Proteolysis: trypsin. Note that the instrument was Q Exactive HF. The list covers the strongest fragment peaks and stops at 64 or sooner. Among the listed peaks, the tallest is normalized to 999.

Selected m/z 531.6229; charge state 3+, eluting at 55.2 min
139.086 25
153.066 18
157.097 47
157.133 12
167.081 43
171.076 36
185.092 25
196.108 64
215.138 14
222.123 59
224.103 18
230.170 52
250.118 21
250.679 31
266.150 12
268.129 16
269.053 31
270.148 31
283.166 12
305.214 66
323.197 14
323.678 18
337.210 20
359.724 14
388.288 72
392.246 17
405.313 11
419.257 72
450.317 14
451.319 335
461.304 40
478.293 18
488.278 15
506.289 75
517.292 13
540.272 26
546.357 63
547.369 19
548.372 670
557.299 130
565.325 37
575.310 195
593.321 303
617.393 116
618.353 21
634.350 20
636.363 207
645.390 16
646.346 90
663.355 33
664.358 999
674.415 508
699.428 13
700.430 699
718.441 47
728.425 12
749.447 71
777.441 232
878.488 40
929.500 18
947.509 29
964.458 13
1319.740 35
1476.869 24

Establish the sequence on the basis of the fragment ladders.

A neutral mass of 1591.847 Da follows from the precursor at m/z 531.6229 with charge 3+.

From a start of water plus a proton (19.018), the y ions read from the C-terminal end:
y1 451.319: +432.301 = K(+304.21)
y2 548.372: +97.053 = P
y ion 929.500: +381.128 = residues left unassigned
Last y ion to whole peptide (MH+): 663.35 = residues left unassigned

For the b series, read from the N-terminus and start from a proton (1.007):
b1 419.257: +418.250 = N with the terminal +304.21
b2 506.289: +87.032 = S
b3 593.321: +87.032 = S
b4 664.358: +71.037 = A
b5 777.441: +113.083 = L/I
b6 878.488: +101.047 = T
The whole peptide (MH+ - H2O) lies 696.36 above the last b ion, matching residues left unassigned

Joining the ladders at b 878.488 and y 548.372: 167.00 = S(+79.97)

The peptide that matches is (tmtpro)-NSSAITS(ph)PK(tmtpro), with a calculated mass of 1591.847 Da. These steps cannot tell L from I.

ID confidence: 99%
Peak assignments: 451.319 y1, 548.372 y2, 929.500 y5, 419.257 b1, 506.289 b2, 593.321 b3, 664.358 b4, 777.441 b5, 878.488 b6, 617.393 y3-H3PO4, 718.441 y4-H3PO4, 359.724 y4-H3PO4++, 488.278 b2-H2O, 575.310 b3-H2O, 646.346 b4-H2O, 947.509 b7-H3PO4, 478.293 a2, 565.325 a3, 636.363 a4, 749.447 a5, 215.138 internal-IT, 269.053 internal-TS(ph), 305.214 cleaved tag